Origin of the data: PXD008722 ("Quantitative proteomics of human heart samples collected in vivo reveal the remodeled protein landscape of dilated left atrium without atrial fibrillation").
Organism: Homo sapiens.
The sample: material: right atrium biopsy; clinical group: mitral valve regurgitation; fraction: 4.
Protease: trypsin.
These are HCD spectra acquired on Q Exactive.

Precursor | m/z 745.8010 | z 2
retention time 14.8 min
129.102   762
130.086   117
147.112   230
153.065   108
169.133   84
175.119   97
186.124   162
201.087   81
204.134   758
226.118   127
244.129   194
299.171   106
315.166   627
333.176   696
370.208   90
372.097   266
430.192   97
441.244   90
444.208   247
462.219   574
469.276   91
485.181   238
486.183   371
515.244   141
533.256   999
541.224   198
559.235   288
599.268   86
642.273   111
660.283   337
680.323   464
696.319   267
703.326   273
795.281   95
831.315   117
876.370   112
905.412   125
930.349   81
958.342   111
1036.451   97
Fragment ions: 533.256: y5; 129.102: y1-H2O; 204.134: y2; 333.176: y3; 315.166: y3-H2O; 462.219: y4; 680.323: y6; 660.283: b6; 559.235: b5; 444.208: y4-H2O; 147.112: y1; 541.224: b5-H2O; 244.129: int. DK; 186.124: y2-H2O; 515.244: y5-H2O; 831.315: y7; 130.086: y1-NH3; 642.273: b6-H2O; 958.342: b8; 430.192: b4; 201.087: int. AE; 930.349: a8
Candidates: {"ADDKETC[Trioxidation]FAEEGK": "90%"}
Mods: trioxidation on C7
Chemical formula: C59H91N15O28S
Calculated mass: 1489.5879 Da
Error: -0.3 ppm
Protein match: Albumin (ALB, P02768)
Species: Homo sapiens